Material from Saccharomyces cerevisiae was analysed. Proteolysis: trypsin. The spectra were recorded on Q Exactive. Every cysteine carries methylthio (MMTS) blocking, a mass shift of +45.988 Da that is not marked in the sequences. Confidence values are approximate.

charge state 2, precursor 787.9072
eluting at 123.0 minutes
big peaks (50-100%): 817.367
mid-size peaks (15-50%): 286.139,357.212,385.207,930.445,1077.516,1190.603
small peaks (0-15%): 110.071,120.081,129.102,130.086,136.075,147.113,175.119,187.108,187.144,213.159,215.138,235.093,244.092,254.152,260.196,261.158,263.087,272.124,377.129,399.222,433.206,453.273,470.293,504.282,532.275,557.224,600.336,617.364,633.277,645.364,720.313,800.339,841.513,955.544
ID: LGDVLFLPSNEENK (very strong)
PTMs: none
Molecular formula: C70H111N17O24
Error: +0.7 ppm
Share of listed intensity explained: 76%
Cleavages seen: 9 of 13
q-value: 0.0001
Protein: Urea amidolyase (DUR1,2, P32528)
Residues: 1225-1238
Precursor neutral mass: 1573.800 Da
Annotation:
m/z 120.081: immonium F
m/z 129.102: y1-H2O+
m/z 130.086: y1-NH3+
m/z 147.113: y1+
m/z 213.159: int VL
m/z 244.092: int NE
m/z 261.158: y2+
m/z 272.124: int GDV
m/z 286.139: b3+
m/z 357.212: a4+
m/z 385.207: b4+
m/z 617.364: a6+
m/z 633.277: y5+
m/z 645.364: b6+
m/z 720.313: y6+
m/z 800.339: y7-NH3+
m/z 817.367: y7+
m/z 930.445: y8+
m/z 1077.516: y9+
m/z 1190.603: y10+